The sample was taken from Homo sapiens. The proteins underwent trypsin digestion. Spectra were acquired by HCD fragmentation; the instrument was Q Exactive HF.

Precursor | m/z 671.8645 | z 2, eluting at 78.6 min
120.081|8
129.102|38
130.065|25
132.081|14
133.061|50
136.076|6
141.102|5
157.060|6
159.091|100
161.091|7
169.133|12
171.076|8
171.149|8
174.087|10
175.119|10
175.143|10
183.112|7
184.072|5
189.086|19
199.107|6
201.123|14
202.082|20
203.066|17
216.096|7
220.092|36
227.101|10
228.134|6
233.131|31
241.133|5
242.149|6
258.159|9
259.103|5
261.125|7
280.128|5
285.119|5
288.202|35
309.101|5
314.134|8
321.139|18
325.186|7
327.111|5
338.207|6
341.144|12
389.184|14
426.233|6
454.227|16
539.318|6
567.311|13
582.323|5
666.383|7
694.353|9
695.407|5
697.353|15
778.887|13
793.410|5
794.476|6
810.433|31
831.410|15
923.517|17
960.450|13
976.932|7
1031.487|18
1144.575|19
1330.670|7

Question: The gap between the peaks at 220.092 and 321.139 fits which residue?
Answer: The residue mass of threonine (T) is 101.048, which matches the gap of 101.047.

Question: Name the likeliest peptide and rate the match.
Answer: DLKPENILVTSGG, confident, 99%

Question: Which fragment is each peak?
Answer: 133.061 -> y2, 201.123 -> a2, 202.082 -> y3-H2O, 220.092 -> y3, 321.139 -> y4, 341.144 -> internal-PEN, 454.227 -> internal-PENI, 567.311 -> internal-PENIL, 666.383 -> internal-PENILV, 697.353 -> b6, 793.410 -> b7-NH3, 810.433 -> b7, 923.517 -> b8

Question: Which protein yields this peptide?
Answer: Cyclin-dependent kinase 4 (CDK4, P11802), residues 140 to 152.

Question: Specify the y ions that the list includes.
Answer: y2, y3 and y4.